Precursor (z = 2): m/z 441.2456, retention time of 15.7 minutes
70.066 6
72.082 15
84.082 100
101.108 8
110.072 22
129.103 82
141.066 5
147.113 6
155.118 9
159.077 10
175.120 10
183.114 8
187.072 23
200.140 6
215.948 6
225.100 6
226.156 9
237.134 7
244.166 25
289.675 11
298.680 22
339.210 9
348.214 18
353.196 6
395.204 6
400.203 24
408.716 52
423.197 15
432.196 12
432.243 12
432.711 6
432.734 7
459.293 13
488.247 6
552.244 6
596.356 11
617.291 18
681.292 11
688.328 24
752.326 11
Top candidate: GEVHSKPK
Confidence: 99%
Modifications: none | Monoisotopic mass: 880.4767 Da | Precursor error: -0.0 ppm | Backbone bonds with an ion: 5 of 7 | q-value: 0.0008 | Source protein: Uncharacterized protein (Esi_0308_0008, D7FWL1) | Order not fixed by the main ion series: G1-E2, S5-K6
Assigned peaks:
- 147.113: y1+
- 244.166: y2+
- 459.293: y4+
- 596.356: y5+
- 298.680: y5++
- 348.214: y6++
- 187.072: b2+
- 423.197: b4+
- 129.103: y1-H2O+
- 226.156: y2-H2O+
- 289.675: y5-H2O++
- 339.210: y6-H2O++
- 159.077: a2+
- 395.204: a4+
- 432.243: parent-H2O++
- 432.734: parent-NH3++
- 353.196: internal HSK
- 70.066: P immonium
- 72.082: V immonium
- 84.082: K-NH3 immonium
- 101.108: K immonium
- 110.072: H immonium

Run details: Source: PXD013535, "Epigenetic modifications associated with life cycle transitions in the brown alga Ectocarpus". The sample is from Ectocarpus siliculosus. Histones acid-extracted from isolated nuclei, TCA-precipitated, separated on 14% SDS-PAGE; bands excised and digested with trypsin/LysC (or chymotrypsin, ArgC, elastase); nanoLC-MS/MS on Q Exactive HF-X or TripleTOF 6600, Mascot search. Recorded for this sample: strain: Ec32; material: histones from isolated nuclei; extract: acid-extracted histones, SDS-PAGE gel band, protease digest. Protease: trypsin. MS2 spectra: HCD, acquired on Q Exactive HF-X.